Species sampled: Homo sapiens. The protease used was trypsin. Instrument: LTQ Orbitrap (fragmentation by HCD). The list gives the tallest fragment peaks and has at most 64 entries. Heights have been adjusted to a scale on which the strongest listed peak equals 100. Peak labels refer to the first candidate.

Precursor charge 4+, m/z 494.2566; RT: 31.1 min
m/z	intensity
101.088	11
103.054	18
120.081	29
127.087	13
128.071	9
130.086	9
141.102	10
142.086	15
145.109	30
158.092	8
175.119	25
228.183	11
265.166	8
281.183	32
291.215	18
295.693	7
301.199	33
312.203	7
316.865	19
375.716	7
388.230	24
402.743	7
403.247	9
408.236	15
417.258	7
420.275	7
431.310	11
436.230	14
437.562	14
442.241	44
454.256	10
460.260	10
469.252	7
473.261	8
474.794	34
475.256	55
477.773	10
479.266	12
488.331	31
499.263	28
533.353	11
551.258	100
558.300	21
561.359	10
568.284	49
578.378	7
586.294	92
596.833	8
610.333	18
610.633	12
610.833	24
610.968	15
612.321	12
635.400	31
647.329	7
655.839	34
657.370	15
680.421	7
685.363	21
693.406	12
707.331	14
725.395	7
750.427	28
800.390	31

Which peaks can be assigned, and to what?
immonium F: 120.081
whole tag: 145.109
y(1)-NH3: 158.092
y(1): 175.119
y(3)²⁺: 281.183
y(5)³⁺: 316.865
a(3): 408.236
b(3): 436.230
y(8)³⁺: 437.562
y(5)²⁺: 474.794
y(9)³⁺: 475.256
b(4): 551.258
y(3): 561.359
y(7)²⁺: 612.321
y(8)-NH3²⁺: 647.329
y(8)²⁺: 655.839
b(10)²⁺: 707.331

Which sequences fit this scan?
[+144.1021]-GSFDISC[+57.0215]DK[+144.1021]DNK[+144.1021]R (0.99)

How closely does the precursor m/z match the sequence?
A theoretical m/z of 494.2573 puts the error at -1.5 ppm.